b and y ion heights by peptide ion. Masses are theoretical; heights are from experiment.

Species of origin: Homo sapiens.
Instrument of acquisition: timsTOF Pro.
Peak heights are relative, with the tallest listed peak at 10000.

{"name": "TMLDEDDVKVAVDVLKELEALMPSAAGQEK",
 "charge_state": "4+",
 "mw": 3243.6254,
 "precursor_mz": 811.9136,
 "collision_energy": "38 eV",
 "masses": [233.10,276.16,346.18,394.20,404.21,459.72,461.21,461.24,524.24,532.27,590.25,603.31,609.29,658.82,690.34,705.28,716.34,765.87,787.39,801.41,820.30,822.41,857.96,886.46,918.43,919.37,950.98,965.00,1007.52,1014.54,1031.52,1047.47,1050.06,1072.05,1099.59,1102.56,1107.56,1146.53,1163.64,1164.11,1217.57,1229.63,1231.60,1270.69,1316.64,1344.68,1431.67,1530.74,1643.82],
 "heights": [490,453,831,2849,330,687,298,916,506,1251,224,1907,1108,1310,1603,490,1044,729,10000,320,287,399,458,500,1965,895,793,399,527,293,511,538,383,628,282,399,2391,847,272,692,660,671,250,245,287,208,378,245,261],
 "assignment": ["b2","y2","b3","y8(2+)","y3","y9(2+)","b4","y4","b9(2+)","y5","b5","y6","b11(2+)","b12(2+)","y7","b6","b13(2+)","b14(2+)","y8","y15(2+)","b7","b15(2+)","y16(2+)","b16(2+)","y9","b8","b17(2+)","y18(2+)","b18(2+)","y19(2+)","y10","b9","y20(2+)","b19(2+)","y21(2+)","y11","b20(2+)","b10","y22(2+)","b21(2+)","b11","b22(2+)","y12","y24(2+)","b12","y13","b13","b14","b15"]}

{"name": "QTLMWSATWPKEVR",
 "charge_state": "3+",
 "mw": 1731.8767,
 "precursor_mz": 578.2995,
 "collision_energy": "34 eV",
 "masses": [274.19,314.69,407.73,458.26,531.32,537.29,628.38,814.46,915.50,986.54,1073.57],
 "heights": [7280,2216,10000,6265,6074,4495,823,3164,1898,3354,4495],
 "assignment": ["y2","y5(2+)","y6(2+)","y7(2+)","y4","y9(2+)","y5","y6","y7","y8","y9"]}

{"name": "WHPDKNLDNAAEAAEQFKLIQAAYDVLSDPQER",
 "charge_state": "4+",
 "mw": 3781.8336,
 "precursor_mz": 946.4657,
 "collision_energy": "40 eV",
 "masses": [322.65,324.15,503.74,529.27,536.23,611.29,631.80,644.30,696.32,731.33,731.84,767.36,831.88,844.42,891.45,943.48,997.02,1058.51,1090.03,1120.52,1146.57,1161.09,1221.57,1261.13,1296.65,1389.19,1420.69,1676.32],
 "heights": [3816,1527,3245,10000,1527,2671,6338,3779,3511,5952,4771,4084,2825,3206,2864,1985,3359,344,2595,2556,2290,2634,2328,2786,3169,2480,1565,344],
 "assignment": ["y5(2+)","b2","b8(2+)","y4","b4","y10(2+)","b11(2+)","y5","b12(2+)","y6","b13(2+)","b14(2+)","b15(2+)","y7","b7","y8","y17(2+)","y9","b19(2+)","b9","b20(2+)","y20(2+)","y10","y22(2+)","y23(2+)","y25(2+)","b25(2+)","b30(2+)"]}

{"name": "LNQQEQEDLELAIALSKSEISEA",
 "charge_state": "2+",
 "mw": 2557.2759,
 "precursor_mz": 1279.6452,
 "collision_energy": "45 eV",
 "masses": [356.19,419.21,613.29,635.29,763.38,850.42,985.42,1034.54,1147.62,1218.66,1524.75],
 "heights": [10000,9146,7949,5215,2136,769,5044,2905,4871,940,3845],
 "assignment": ["b3","y4","b5","y6","y7","y8","b8","y10","y11","y12","b13"]}

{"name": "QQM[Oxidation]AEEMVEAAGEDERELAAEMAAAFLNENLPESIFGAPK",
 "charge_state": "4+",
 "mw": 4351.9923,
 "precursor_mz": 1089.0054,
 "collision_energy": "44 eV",
 "masses": [473.26,719.41,945.50,1058.59,1067.46,1163.47,1339.57],
 "heights": [10000,4470,6211,3865,4243,5757,6816],
 "assignment": ["y9(2+)","y7","y9","y10","b19(2+)","b10","b25(2+)"]}

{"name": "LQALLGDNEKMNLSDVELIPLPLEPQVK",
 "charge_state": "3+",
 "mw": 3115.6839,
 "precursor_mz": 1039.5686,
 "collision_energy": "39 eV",
 "masses": [313.19,405.74,426.27,471.29,510.81,539.36,600.34,764.40,810.47,825.45,871.44,895.52,923.56,935.96,992.51,1020.61,1049.05,1133.69,1154.12,1246.78,1323.71,1474.89],
 "heights": [5371,5908,7114,5771,5034,4094,2416,7920,5771,3960,7046,4563,5103,6978,5571,10000,5371,5303,3691,4900,4160,5908],
 "assignment": ["b3","y7(2+)","b4","y4","y9(2+)","b5","y5","b14(2+)","y7","b8","b16(2+)","y16(2+)","y8","b17(2+)","b18(2+)","y9","b19(2+)","y10","b21(2+)","y11","b24(2+)","y13"]}

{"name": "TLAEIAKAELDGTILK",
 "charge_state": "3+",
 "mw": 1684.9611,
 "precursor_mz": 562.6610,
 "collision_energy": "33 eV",
 "masses": [286.18,544.32,579.84,636.38,646.38,736.42,759.46,792.96,888.50,959.54,1087.64,1158.67],
 "heights": [7241,8877,5430,5518,5430,4224,7153,10000,3103,2500,5605,4656],
 "assignment": ["b3","y10(2+)","y11(2+)","y12(2+)","y6","y14(2+)","y7","y15(2+)","y8","y9","y10","y11"]}